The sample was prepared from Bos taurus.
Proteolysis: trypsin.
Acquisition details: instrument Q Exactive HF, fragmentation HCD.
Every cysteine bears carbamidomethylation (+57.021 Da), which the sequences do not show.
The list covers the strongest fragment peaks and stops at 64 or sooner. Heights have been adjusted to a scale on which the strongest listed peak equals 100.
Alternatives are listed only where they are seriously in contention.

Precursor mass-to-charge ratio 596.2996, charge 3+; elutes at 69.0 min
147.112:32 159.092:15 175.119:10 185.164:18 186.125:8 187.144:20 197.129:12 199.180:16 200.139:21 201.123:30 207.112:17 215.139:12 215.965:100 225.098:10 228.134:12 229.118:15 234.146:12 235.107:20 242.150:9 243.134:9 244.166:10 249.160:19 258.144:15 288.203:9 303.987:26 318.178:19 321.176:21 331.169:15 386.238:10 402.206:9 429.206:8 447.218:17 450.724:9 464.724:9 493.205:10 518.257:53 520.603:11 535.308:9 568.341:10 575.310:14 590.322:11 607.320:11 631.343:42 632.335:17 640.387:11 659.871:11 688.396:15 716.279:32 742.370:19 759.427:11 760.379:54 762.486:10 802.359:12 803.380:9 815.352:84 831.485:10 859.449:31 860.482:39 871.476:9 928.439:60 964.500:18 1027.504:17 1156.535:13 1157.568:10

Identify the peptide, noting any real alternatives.
EERGDEVLVELAENGK
How sure: very strong

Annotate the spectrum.
y1 147.112
y2-H2O 186.125
y3 318.178
y4-H2O 429.206
y4 447.218
b8(2+) 464.724
y5 518.257
y6 631.343
b6 716.279
y7-H2O 742.370
y7 760.379
b7 815.352
y8 859.449
b8 928.439
b9 1027.504
b10 1156.535